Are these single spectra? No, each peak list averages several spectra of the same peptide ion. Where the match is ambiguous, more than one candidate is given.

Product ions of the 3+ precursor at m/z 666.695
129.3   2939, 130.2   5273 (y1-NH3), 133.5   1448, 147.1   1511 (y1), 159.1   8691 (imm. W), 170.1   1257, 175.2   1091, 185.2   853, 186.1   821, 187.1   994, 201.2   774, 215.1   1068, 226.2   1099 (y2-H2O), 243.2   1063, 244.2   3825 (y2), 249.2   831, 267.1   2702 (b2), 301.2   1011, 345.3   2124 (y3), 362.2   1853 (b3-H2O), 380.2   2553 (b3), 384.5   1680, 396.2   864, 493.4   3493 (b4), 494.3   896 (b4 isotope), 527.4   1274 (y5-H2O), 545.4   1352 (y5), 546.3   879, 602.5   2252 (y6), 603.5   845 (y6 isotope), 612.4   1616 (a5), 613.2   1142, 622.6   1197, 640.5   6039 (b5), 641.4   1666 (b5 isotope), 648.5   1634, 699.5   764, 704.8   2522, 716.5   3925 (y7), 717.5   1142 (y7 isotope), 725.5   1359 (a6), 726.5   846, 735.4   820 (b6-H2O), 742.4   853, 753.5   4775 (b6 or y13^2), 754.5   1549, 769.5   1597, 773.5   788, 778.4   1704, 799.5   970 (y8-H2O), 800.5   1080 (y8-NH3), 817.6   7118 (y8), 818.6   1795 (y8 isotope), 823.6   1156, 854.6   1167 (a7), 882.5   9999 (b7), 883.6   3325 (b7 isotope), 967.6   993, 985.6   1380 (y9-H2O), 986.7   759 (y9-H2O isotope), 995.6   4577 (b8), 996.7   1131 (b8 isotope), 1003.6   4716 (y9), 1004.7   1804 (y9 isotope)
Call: HEILFLEIWTNGSLTPK
Estimated probability: 0.99
Chemical formula: C94H144N22O26 | Intensity explained: 75% | Bonds covered: 13 of 16 | Protein: DNA-directed RNA polymerase subunit alpha (rpoA, P09562) | Protein positions: 196-212 | Organism: Zea mays

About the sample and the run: Taxonomy: Zea mays. Fragmentation method: HCD. Low-resolution MS/MS; allow 0.5 m/z on fragment masses.